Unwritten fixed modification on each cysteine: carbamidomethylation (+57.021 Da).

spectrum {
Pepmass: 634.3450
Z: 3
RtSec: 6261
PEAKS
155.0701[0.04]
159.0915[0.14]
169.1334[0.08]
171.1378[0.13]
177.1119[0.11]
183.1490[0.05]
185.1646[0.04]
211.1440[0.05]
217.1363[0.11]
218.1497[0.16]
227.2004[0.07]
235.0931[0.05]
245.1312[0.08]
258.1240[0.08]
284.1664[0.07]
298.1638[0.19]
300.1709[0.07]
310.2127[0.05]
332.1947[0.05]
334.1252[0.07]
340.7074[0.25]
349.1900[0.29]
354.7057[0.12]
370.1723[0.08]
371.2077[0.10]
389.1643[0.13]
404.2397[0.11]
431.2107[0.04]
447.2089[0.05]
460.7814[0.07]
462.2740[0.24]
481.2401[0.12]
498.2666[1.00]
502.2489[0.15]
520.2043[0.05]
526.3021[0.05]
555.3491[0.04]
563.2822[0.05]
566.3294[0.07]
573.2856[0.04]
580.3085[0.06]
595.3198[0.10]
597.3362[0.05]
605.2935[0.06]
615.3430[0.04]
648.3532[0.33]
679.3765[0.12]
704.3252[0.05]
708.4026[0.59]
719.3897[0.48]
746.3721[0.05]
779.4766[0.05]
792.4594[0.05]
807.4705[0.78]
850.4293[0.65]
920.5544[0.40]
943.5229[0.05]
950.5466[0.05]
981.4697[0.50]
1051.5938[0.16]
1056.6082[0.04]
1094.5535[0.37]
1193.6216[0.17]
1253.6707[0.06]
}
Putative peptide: KPTGNPLVLMMAWLMAK, near certain
PTMs: none; Molecular formula: C87H145N21O20S3; Precursor mass error: -0.3 ppm; Share of listed intensity explained: 83%; Backbone bonds with an ion: 11 of 16; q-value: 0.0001; Precursor neutral mass: 1900.013 Da
Fragment assignments:
218.1497 → y2
349.1900 → y3
462.2740 → y4
648.3532 → y5
719.3897 → y6
850.4293 → y7
981.4697 → y8
1094.5535 → y9
1193.6216 → y10
498.2666 → b5
595.3198 → b6
298.1638 → b6++
708.4026 → b7
354.7057 → b7++
807.4705 → b8
404.2397 → b8++
920.5544 → b9
460.7814 → b9++
1051.5938 → b10
526.3021 → b10++
1253.6707 → b12
481.2401 → b5-NH3
779.4766 → a8
183.1490 → PL-CO internal
211.1440 → PL internal
217.1363 → LM-CO internal
245.1312 → LM internal
258.1240 → AW internal
300.1709 → WL internal
310.2127 → PLV internal
334.1252 → MMA internal
370.1723 → PTGN internal
371.2077 → AWL internal
389.1643 → MAW internal
431.2107 → WLM internal
447.2089 → LMMA internal
502.2489 → MAWL internal
520.2043 → MMAW internal
580.3085 → PTGNPL internal
159.0915 → immonium W

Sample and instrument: In terms of species, the sample is from Drosophila melanogaster. Sample conditions: material: ovary; genotype: transgenic Zucchini-TurboID; treatment: bait: Zucchini-TurboID; extract: streptavidin-enriched biotinylated peptides. The peptides come from proteins digested with trypsin. Peptides were fragmented with HCD and the spectra were recorded on Orbitrap Eclipse.